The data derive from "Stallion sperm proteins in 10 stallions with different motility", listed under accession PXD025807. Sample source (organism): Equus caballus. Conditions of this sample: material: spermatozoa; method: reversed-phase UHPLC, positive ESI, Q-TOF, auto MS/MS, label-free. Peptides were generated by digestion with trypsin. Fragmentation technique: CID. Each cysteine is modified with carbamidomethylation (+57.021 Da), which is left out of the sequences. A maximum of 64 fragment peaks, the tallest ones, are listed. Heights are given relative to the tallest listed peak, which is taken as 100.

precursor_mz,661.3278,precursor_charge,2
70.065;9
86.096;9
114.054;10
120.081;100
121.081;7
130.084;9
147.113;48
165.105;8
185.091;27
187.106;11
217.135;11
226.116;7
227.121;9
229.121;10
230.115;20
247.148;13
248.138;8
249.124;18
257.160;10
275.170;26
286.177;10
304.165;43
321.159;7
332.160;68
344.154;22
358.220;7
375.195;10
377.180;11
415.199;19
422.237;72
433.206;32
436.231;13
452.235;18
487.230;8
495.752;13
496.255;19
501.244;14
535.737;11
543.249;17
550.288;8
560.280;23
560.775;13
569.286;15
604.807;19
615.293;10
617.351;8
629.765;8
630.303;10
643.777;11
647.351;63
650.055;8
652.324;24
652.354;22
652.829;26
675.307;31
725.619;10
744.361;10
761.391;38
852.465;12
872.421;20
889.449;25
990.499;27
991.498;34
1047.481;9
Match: (+42.01)-AAFTQNPQFQK 99%
Modified residues: acetylation on the N-terminus | Monoisotopic mass: 1320.6463 Da | Share of listed intensity explained: 75% | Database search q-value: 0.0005 | Protein: Glucose-6-phosphate isomerase (GPI, A0A9L0SXU9) | Species: Equus caballus | Order not shown by the fragments: none
Fragment ions:
mz,ion
70.065,imm. P
114.054,b(1)
120.081,imm. F
130.084,y(1)-17
147.113,y(1)
185.091,b(2)
226.116,internal PQ
230.115,internal TQ
249.124,internal FT
257.160,y(2)-18
275.170,y(2)
304.165,a(3)
332.160,b(3)
344.154,internal TQN
377.180,internal FTQ
415.199,b(4)-18
422.237,y(3)
433.206,b(4)
487.230,internal NPQF
495.752,y(8)(2+)
501.244,internal PQFQ
543.249,b(5)-18
550.288,y(4)
560.280,y(9)-18(2+)
560.775,y(9)-17(2+)
569.286,y(9)(2+)
604.807,y(10)(2+)
647.351,y(5)
652.324,parent-18(2+)
652.829,parent-18(2+) 13C
675.307,b(6)
744.361,y(6)-17
761.391,y(6)
872.421,y(7)-17
889.449,y(7)
990.499,y(8)
1047.481,b(9)